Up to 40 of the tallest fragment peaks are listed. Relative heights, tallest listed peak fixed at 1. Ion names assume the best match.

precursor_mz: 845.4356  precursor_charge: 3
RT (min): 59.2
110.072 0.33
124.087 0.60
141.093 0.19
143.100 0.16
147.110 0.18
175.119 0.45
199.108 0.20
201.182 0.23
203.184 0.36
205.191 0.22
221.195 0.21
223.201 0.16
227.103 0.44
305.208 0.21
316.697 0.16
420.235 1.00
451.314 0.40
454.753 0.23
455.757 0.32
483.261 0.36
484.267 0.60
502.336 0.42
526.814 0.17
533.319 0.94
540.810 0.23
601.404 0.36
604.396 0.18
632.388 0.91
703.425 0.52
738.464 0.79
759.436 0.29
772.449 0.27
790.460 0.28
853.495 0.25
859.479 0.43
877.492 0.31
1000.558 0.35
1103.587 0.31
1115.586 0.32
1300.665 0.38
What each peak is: 175.119 -> y1 +R, 502.336 -> y4 +TLL, 601.404 -> y5 +V, 738.464 -> y6 +H, 853.495 -> y7 +D, 1000.558 -> y8 +F, 1115.586 -> y9 +D, 1300.665 -> y11 +GQ, 420.235 -> b1 +[iTRAQ8plex]-D, 533.319 -> b2 +L, 632.388 -> b3 +V, 703.425 -> b4 +A, 790.460 -> b5 +S, 877.492 -> b6 +S, 1103.587 -> b8 +PE, 772.449 -> b5-H2O, 859.479 -> b6-H2O, 604.396 -> a3, 199.108 -> int. PE-CO, 227.103 -> int. PE, 110.072 -> immonium H
Rank 1: [iTRAQ8plex]-DLVASSPEMGQDFDHVTLLR
Probability: 0.99
Other possibilities: none close
Monoisotopic mass: 2533.2789 Da | Cleavages seen: 15 of 19 | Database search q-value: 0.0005

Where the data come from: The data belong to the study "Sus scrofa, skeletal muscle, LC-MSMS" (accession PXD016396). Material from Sus scrofa domesticus was analysed. The sample was digested using trypsin. Data were collected with HCD fragmentation on Orbitrap Fusion.